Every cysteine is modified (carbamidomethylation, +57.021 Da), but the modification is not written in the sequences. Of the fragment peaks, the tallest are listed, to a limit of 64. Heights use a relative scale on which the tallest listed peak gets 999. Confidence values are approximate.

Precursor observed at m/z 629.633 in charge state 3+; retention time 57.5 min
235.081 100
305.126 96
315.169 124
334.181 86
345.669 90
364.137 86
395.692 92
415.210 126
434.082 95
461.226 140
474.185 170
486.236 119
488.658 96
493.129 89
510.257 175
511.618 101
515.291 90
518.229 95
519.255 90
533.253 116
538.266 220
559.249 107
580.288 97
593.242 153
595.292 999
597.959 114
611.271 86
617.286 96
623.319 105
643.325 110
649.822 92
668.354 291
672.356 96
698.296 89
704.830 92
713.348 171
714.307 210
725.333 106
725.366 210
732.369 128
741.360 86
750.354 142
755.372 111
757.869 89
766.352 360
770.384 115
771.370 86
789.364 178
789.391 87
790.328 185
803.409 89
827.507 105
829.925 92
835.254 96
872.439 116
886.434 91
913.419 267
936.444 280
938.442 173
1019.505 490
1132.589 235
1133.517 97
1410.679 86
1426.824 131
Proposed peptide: INSM[Oxidation]QTIFFGHGPM[Oxidation]FK (very likely, 90%)
PTMs: oxidation on M4 and oxidation on M14
Calculated mass: 1885.8855 Da
Protein match: Ectonucleotide pyrophosphatase/phosphodiesterase 2 (ENPP2, A0A674B891)
Residues: 489-504
Observed mass: 1885.877 Da
Order not fixed by the main ion series: I1-S3, Q5-F8, G10-H11, P13-K16
Assignments:
b3	315.169
y4	538.266
y5	595.292
y6-CH4SO	668.354
y12-NH3 2+	704.830
y12 2+	713.348
y7-CH4SO	725.366
y7	789.364
y8-CH4SO	872.439
y8	936.444
y9-CH4SO	1019.505
y10-CH4SO	1132.589
Likely interfering peptide: TEENLQVASFTYSHMK (3+), giving y3 415.210, b4 474.185, y6 766.352, y7 913.419

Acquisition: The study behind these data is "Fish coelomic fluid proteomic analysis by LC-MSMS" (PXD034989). Digestion of the proteins employed trypsin. The mass spectrometer used for acquisition was timsTOF Pro.